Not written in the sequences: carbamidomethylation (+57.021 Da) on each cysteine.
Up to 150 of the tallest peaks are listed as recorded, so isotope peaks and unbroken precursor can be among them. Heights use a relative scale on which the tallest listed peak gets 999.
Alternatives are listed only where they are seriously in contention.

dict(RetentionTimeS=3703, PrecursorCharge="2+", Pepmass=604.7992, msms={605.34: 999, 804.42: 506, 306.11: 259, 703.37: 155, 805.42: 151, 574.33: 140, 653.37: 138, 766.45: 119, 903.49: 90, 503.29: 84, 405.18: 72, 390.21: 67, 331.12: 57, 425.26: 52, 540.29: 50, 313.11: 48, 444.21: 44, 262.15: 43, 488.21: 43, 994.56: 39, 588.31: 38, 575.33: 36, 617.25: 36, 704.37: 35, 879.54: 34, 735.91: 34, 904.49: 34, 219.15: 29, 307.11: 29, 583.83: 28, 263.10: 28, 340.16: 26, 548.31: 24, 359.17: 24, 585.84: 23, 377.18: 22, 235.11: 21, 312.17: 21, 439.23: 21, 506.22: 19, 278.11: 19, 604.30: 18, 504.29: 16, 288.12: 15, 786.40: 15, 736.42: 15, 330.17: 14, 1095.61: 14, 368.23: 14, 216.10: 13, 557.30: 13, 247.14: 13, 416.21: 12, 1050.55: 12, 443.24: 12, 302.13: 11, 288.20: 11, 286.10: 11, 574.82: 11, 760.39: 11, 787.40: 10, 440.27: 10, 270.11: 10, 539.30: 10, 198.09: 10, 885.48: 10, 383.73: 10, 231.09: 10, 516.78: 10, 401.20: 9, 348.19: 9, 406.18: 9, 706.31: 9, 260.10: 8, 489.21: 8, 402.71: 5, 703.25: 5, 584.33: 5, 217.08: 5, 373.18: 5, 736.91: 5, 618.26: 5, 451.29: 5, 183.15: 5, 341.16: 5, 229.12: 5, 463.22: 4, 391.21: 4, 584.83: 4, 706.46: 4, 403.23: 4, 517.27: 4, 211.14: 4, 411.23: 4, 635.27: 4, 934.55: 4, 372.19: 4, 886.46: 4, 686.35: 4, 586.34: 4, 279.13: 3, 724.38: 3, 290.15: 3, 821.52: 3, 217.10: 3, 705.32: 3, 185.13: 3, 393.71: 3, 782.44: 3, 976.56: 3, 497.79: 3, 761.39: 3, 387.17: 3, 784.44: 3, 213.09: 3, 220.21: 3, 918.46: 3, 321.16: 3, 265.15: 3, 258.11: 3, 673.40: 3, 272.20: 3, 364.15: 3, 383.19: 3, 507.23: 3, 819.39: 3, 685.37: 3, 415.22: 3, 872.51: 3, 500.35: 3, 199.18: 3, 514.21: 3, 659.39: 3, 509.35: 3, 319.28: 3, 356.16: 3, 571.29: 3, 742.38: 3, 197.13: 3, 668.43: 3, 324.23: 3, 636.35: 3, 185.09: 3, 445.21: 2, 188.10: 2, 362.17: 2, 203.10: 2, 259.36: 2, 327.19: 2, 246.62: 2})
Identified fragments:
  262.15 y2
  390.21 y3
  503.29 y4
  574.33 y5
  703.37 y6
  804.42 y7
  402.71 y7^2
  903.49 y8
  1050.55 y9
  306.11 b2
  405.18 b3
  506.22 b4
  635.27 b5
  706.31 b6
  819.39 b7
  373.18 y3-17
  557.30 y5-17
  686.35 y6-17
  786.40 y7-18
  393.71 y7-18^2
  885.48 y8-18
  886.46 y8-17
  443.24 y8-18^2
  516.78 y9-18^2
  387.17 b3-18
  488.21 b4-18
  617.25 b5-18
  278.11 a2
  377.18 a3
  185.13 int. AL
  188.10 int. QS-28
  198.09 int. QS-18
  203.10 int. TE-28
  213.09 int. TE-18
  216.10 int. QS
  219.15 int. FV-28
  231.09 int. TE
  247.14 int. FV
  302.13 int. TEA
  348.19 int. FVT
  401.20 int. VTEA
  415.22 int. TEAL
  217.10 int. QS 13C
  307.11 b2 13C
  391.21 y3 13C
  406.18 b3 13C
  504.29 y4 13C
  507.23 b4 13C
  517.27 y9-18^2 13C
  575.33 y5 13C
  618.26 b5-18 13C
  704.37 y6 13C
  805.42 y7 13C
  904.49 y8 13C
Suggested sequence: [Carbamyl]-DFVTEALQSR 0.99
PTMs: carbamylation on the N-terminus
Precursor mass error: +0.4 ppm
Share of listed intensity explained: 48%
Protein match: Phosphomevalonate kinase (PMVK, Q15126)
Residues: 23-32
Organism: Homo sapiens
Neutral mass: 1207.584 Da

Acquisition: Sample source (organism): Homo sapiens. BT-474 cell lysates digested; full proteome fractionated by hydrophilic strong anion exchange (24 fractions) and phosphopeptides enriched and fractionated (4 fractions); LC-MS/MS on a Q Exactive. Conditions of this sample: strain: BT-474; material: cultured breast cancer cells; extract: full proteome, hydrophilic strong anion exchange fractionation; fraction: 10. The digestion used trypsin. Ions fragmented via HCD.